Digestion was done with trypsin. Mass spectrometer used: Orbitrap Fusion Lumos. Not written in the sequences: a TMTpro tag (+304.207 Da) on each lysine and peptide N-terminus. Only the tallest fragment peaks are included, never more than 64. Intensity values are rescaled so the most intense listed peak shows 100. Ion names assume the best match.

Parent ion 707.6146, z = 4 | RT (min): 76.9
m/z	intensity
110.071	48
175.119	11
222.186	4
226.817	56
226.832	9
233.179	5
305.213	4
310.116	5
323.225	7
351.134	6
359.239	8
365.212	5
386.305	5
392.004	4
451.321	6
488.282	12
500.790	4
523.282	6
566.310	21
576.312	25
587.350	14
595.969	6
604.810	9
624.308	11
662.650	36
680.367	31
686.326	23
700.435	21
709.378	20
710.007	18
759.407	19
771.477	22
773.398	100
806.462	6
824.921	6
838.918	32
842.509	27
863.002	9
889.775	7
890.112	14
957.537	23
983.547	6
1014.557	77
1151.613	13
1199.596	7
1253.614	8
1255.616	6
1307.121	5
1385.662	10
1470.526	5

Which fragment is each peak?
y1 175.119 | y3 359.239 | y4 488.282 | y5 587.350 | y6 700.435 | y7 771.477 | y8 842.509 | y9 957.537 | y10 1014.557 | y11 1151.613 | y11^2 576.312 | b6^2 500.790 | b7^2 566.310 | b9^2 680.367 | b11^2 773.398 | b12^2 838.918 | b14^3 624.308 | b15^3 662.650 | b16^3 686.326 | b17^3 710.007 | b6-NH3 983.547 | internal-HGD 310.116 | H immonium 110.071 | cleaved tag 305.213

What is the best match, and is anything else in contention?
- ERAPELMIDGEMHGDAALVEAIR (confidence 99%)

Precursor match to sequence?
Error in ppm: -1.3 (calculated m/z 707.6155).

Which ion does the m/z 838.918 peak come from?
m/z 838.918 is assigned as b12^2, that is, the first 12 residues (ERAPELMIDGEM), charge 2+.

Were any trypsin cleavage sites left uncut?
The chain stayed uncut after R2, which makes 1.

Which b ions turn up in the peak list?
b6, b7, b9, b11, b12, b14, b15, b16 and b17.